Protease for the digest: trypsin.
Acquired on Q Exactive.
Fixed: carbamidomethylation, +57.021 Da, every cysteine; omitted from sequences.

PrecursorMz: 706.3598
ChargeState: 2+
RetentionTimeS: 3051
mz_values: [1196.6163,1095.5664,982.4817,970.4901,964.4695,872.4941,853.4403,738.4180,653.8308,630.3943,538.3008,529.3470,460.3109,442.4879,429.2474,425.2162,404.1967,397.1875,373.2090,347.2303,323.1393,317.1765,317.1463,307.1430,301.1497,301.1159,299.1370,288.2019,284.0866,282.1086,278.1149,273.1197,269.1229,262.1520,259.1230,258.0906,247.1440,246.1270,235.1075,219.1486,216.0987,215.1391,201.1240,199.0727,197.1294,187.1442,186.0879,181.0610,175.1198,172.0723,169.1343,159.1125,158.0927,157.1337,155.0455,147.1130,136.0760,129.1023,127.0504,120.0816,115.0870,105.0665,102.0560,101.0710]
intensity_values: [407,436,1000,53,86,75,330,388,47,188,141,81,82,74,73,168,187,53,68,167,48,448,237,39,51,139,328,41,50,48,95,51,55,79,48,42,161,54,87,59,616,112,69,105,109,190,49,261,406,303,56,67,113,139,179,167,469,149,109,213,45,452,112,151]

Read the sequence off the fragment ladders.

Precursor m/z 706.3598, charge 2+, neutral mass 1410.705 Da.

y series, C-terminal end first, starting from the mass of water plus a proton (19.018):
y1 175.1198: +156.1020 = R
y2 262.1520: +87.0322 = S
y3 425.2162: +163.0642 = Y
y4 538.3008: +113.0846 = L/I
y6 738.4180: +200.1172 = a gap consistent with L/I + S, or T + V
y7 853.4403: +115.0223 = D
y8 982.4817: +129.0414 = E
y9 1095.5664: +113.0847 = L/I
y10 1196.6163: +101.0499 = T
What is left from the last y ion to MH+: 215.10 = a gap consistent with N + T, or Q + S

Reading from the N-terminal end, the b series starts at a proton (1.007):
b2 216.0987: +215.0914 = a gap consistent with N + T, or Q + S
b3 317.1463: +101.0476 = T

Sequence with mass gaps: {215.0914}TLED{200.1172}LYSR. Any L could be I.

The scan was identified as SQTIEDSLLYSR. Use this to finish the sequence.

Gap 215.0914 -> SQ (215.091)
Gap 200.1172 -> SL (200.116)
Its calculated mass is 1410.699 Da, and the precursor gives 1410.705.

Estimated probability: 99%
Identified fragments:
101.0710	imm. Q
102.0560	imm. E
136.0760	imm. Y
158.0927	y_1-NH3
175.1198	y_1
187.1442	internal-TI-CO
197.1294	internal-TI-H2O
199.0727	b_2-NH3
201.1240	internal-SL
215.1391	internal-TI
216.0987	b_2
262.1520	y_2
299.1370	b_3-H2O
317.1463	b_3
425.2162	y_3
538.3008	y_4
738.4180	y_6
853.4403	y_7
964.4695	y_8-H2O
982.4817	y_8
1095.5664	y_9
1196.6163	y_10